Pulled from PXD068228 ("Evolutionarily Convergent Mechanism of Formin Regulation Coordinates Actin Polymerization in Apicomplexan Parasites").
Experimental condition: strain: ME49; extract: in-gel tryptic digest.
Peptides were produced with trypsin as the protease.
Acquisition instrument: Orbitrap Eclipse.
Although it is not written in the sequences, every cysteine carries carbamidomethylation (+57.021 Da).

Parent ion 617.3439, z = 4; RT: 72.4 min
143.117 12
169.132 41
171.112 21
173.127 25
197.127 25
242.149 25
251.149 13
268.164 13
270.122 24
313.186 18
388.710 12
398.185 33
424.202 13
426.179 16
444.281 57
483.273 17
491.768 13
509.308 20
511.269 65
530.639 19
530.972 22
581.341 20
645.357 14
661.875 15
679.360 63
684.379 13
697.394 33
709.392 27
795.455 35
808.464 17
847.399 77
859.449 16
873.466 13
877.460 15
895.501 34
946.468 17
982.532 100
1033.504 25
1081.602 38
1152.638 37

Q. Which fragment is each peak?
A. 143.12: int(VA-CO), 171.11: int(VA), 197.13: b2-CH4SO, 242.15: int(AGL), 251.15: int(HL), 268.16: int(PVA), 313.19: int(AGLA), 388.71: b7²⁺, 398.19: b3, 444.28: y4, 483.27: a4, 491.77: y9²⁺, 509.31: int(PVAGLA), 511.27: b4, 530.64: y16³⁺, 530.97: y16³⁺ iso1, 581.34: y5, 661.88: y13²⁺, 679.36: b6, 684.38: b14-H2O²⁺, 697.39: y14²⁺, 709.39: y6, 795.46: y16²⁺, 808.46: y7, 859.45: b8-H2O, 877.46: b8, 895.50: y8, 982.53: y9, 1081.60: y10, 1152.64: y11

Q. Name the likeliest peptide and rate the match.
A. LM[Oxidation]HLPAPTPVAGLAVSSVQHPSLK [0.99]